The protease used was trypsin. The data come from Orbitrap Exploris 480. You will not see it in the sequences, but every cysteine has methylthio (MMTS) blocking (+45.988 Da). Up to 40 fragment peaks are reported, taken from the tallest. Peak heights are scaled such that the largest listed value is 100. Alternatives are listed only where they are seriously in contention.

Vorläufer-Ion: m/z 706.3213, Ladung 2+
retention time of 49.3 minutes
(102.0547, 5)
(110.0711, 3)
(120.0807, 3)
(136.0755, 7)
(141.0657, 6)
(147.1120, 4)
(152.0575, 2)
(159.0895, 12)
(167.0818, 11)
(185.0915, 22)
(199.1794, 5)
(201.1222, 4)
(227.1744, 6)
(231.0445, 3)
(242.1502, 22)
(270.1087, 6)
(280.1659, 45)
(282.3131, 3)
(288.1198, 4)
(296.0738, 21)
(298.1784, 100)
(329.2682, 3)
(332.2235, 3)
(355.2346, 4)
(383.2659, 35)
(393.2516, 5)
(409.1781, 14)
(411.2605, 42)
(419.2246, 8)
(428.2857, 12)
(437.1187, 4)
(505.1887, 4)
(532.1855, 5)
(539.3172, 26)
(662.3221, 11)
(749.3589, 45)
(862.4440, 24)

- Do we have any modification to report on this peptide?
  None.

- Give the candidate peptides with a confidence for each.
  GTECLISGWGNTK
Probability: 99%
Lower-ranked matches: nothing close

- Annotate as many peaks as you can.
  147.11,y1+ +K
419.22,y4+ +GNT
662.32,y6+ +GW
749.36,y7+ +S
862.44,y8+ +I
288.12,b3+ +GTE
437.12,b4+ +C
141.07,b2-H2O+
270.11,b3-H2O+
532.19,b5-H2O+
102.05,immonium E
159.09,immonium W